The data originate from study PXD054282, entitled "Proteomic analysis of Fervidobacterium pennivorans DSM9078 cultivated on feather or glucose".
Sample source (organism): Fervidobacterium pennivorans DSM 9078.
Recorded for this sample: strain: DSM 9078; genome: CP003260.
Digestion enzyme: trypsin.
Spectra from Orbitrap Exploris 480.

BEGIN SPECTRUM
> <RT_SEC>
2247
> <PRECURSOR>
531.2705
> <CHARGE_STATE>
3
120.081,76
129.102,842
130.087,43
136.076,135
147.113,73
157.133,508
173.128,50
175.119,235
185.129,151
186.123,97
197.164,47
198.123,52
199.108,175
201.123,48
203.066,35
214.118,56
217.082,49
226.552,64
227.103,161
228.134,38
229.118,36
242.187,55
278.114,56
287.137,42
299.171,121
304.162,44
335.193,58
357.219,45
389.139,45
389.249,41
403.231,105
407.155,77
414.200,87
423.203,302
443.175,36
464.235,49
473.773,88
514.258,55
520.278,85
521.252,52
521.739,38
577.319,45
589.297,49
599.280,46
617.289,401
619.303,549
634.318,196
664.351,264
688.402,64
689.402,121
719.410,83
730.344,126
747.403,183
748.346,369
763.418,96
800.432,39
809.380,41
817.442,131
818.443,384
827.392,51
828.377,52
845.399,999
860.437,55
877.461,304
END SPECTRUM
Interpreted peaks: y1 +R 175.119, y2 +E 304.162, y3 +V 403.231, y5 +SE 619.303, y6 +E 748.346, y7 +P 845.399, y7(2+) 423.203, b4 520.278, b5 +N 634.318, b6 +I 747.403, y2-NH3 287.137, y4-H2O 514.258, y6-H2O 730.344, y7-H2O 827.392, y7-NH3 828.377, y7-H2O(2+) 414.200, b5-NH3 617.289, a6 719.410, int PE-CO 199.108, int VE-CO 201.123, int ES 217.082, int PE 227.103, int NI 228.134, int VE 229.118, int YN 278.114, int EYN 407.155, int PESE 443.175, Y immonium 136.076
Plausible peptides:
1) KVEYNIPESEVER (confidence 99%)
Mods: none
Elemental formula: C69H110N18O25
Calculated monoisotopic mass: 1590.7890 Da
Error: +0.5 ppm
Backbone bonds with an ion: 8 of 12
Observed mass: 1590.790 Da
Order taken from the database: K1-Y4, S9-E10